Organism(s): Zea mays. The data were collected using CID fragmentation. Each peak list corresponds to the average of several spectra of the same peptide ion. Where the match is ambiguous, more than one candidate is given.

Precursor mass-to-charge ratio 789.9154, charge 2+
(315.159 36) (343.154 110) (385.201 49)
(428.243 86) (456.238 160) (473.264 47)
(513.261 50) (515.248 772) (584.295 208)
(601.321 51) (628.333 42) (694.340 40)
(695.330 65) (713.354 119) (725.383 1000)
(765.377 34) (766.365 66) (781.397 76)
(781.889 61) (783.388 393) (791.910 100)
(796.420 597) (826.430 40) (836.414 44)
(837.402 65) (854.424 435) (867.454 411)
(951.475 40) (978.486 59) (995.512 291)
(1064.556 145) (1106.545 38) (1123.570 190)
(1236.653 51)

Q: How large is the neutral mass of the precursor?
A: Take the m/z, subtract 1.00728, multiply what remains by 2, and you get 1577.816 Da.

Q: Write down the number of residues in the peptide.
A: The peptide has 16 residues.

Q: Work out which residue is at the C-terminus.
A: R (arginine).

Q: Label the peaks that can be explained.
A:
  315.159 a_4
  343.154 b_4
  385.201 internal-AAEL
  428.243 a_5
  456.238 b_5
  515.248 y_5
  584.295 b_6
  628.333 y_6
  694.340 b_7-H2O
  695.330 b_7-NH3
  725.383 y_7
  765.377 b_8-H2O
  766.365 b_8-NH3
  781.397 precursor-NH3++
  781.889 precursor-NH3++ M+1
  783.388 b_8
  796.420 y_8
  826.430 a_9
  836.414 b_9-H2O
  837.402 b_9-NH3
  854.424 b_9
  867.454 y_9
  951.475 b_10
  978.486 y_10-NH3
  995.512 y_10
  1064.556 b_11
  1106.545 y_11-NH3
  1123.570 y_11
  1236.653 y_12

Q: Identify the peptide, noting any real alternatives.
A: AAAELQQAAPIPADGR
Reliability: confident

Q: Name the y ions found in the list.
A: y5, y6, y7, y8, y9, y10, y11 and y12.

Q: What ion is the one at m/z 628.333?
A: m/z 628.333 is assigned as y_6, that is, the last 6 residues (IPADGR), charge 1+.